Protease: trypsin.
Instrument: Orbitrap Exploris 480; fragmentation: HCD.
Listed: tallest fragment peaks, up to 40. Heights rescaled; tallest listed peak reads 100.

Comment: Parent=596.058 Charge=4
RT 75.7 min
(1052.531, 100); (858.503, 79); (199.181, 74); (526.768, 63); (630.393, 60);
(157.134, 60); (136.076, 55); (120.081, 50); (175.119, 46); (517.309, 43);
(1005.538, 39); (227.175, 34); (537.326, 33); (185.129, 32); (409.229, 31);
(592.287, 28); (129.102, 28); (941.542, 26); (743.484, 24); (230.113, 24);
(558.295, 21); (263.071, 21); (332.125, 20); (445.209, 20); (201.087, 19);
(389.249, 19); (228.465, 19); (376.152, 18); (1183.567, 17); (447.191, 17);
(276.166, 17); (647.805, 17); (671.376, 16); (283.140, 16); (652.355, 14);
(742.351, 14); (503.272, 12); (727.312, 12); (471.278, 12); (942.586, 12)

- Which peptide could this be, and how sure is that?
    LLAEMLVQATQMPCSLDKPHR, probability 99%

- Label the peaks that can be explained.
  175.12: y1
409.23: y3
537.33: y4
652.36: y5
1052.53: y9
526.77: y9^2+
1183.57: y10
592.29: y10^2+
227.18: b2
558.30: b5
671.38: b6
647.81: y11-NH3^2+
199.18: a2
201.09: int. AE
230.11: int. TQ
332.13: int. AEM
445.21: int. LAEM
Likely co-fragmented peptide: ALM[Oxidation]DLLQLTR/2 at m/z 595.33, with b2 185.13, y2 276.17, y3 389.25, b4 447.19, y4 517.31, y5 630.39, y7 858.50, y8 1005.54